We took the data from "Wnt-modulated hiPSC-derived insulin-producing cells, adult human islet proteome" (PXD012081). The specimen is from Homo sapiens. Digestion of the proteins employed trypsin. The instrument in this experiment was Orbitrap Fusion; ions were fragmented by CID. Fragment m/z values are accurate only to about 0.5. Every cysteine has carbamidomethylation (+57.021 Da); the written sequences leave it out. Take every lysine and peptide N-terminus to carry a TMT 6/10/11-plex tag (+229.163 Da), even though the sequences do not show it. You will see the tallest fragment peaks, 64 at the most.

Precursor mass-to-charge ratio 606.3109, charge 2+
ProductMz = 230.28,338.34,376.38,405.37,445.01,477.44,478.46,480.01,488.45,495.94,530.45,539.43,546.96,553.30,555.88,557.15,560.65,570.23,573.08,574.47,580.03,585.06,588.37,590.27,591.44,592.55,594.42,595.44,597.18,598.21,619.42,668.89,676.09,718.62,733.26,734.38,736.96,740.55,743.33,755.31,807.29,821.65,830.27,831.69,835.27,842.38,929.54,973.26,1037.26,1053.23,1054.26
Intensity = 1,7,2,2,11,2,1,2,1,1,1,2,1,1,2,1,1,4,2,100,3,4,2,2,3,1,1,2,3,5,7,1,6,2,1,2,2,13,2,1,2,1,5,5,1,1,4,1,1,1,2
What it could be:
1. M[Oxidation]LMGEVMR [85%]
2. MLM[Oxidation]GEVMR [10%]
Modified residues: oxidation on M1
Monoisotopic mass: 1210.6075 Da
Precursor error: -0.2 ppm
Share of listed intensity explained: 2%
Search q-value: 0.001
Taxon: Homo sapiens
Identified fragments (first sequence): 405.37 is y3 | 591.44 is y5 | 592.55 is y5 iso1